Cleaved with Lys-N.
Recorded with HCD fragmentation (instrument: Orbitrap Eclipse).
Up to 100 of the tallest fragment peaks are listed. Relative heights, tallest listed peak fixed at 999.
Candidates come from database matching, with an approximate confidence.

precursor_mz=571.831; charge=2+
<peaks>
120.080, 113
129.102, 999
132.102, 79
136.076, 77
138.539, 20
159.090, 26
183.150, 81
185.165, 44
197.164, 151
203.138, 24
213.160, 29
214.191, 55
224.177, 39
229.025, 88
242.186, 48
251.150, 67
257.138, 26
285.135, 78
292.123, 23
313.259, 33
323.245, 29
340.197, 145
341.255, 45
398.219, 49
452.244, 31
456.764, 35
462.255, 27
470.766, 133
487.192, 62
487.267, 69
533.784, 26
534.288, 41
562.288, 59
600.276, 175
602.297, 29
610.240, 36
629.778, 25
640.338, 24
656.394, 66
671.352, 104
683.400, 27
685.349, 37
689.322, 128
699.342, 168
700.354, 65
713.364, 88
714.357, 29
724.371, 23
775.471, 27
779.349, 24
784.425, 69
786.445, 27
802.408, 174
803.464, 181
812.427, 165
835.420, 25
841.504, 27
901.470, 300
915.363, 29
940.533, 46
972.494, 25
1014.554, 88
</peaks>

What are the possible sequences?
KIVISDFHLA (confidence 99%)

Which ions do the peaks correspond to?
901.470 y8, 803.464 b7, 802.408 y7, 340.197 y3, 470.766 b8^2, 689.322 y6, 120.080 imm. F, 1014.554 y9, 487.267 y4, 656.394 b6, 487.192 internal-SDFH, 214.191 a2, 398.219 internal-FHL, 242.186 b2, 940.533 b8, 341.255 b3, 224.177 b2-18, 313.259 a3, 323.245 b3-18, 602.297 y5, 775.471 a7, 462.255 b8-17^2, 786.445 b7-17, 203.138 y2

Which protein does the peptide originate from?
CaM kinase-like vesicle-associated protein (CAMKV, Q8NCB2), residues 161 to 170.

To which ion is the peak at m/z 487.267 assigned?
The ion y4 accounts for m/z 487.267: the last 4 residues (FHLA), charge 1+.